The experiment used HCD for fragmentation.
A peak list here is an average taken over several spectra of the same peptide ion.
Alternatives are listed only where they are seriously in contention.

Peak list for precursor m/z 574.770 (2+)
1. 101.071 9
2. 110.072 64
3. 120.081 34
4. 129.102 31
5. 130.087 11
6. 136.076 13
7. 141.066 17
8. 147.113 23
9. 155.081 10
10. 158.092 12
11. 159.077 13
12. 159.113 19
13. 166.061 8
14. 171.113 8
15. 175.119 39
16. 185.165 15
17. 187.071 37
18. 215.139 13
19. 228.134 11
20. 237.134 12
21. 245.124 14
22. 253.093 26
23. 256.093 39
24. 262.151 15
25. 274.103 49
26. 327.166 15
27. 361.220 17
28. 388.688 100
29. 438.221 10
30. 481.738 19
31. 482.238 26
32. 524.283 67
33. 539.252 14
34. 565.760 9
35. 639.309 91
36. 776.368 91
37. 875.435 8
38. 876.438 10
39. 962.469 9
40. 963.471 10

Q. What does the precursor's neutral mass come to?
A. Neutral mass = 2 × (m/z − 1.00728) = 1147.525 Da.

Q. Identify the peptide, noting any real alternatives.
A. ADSVHDYVSR
Match confidence: 0.99

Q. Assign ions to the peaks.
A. 175.119 [y1], 262.151 [y2], 361.220 [y3], 524.283 [y4], 639.309 [y5], 776.368 [y6], 388.688 [y6++], 875.435 [y7], 438.221 [y7++], 962.469 [y8], 481.738 [y8++], 539.252 [y9++], 187.071 [b2], 274.103 [b3], 158.092 [y1-NH3], 245.124 [y2-NH3], 256.093 [b3-H2O], 159.077 [a2], 565.760 [prec-H2O++], 237.134 [internal VH], 253.093 [internal HD], 110.072 [immonium H], 136.076 [immonium Y], 963.471 [y8 13C]

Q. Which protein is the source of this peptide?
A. Bacterioferritin (bfr, P0ABD3), residues 108 to 117.

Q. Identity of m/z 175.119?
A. Assignment for m/z 175.119: y1, i.e. the last residue (R), charge 1+.

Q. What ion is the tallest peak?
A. Peak at m/z 388.688, assigned y6++: the last 6 residues (HDYVSR), charge 2+.

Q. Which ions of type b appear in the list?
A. b2 and b3.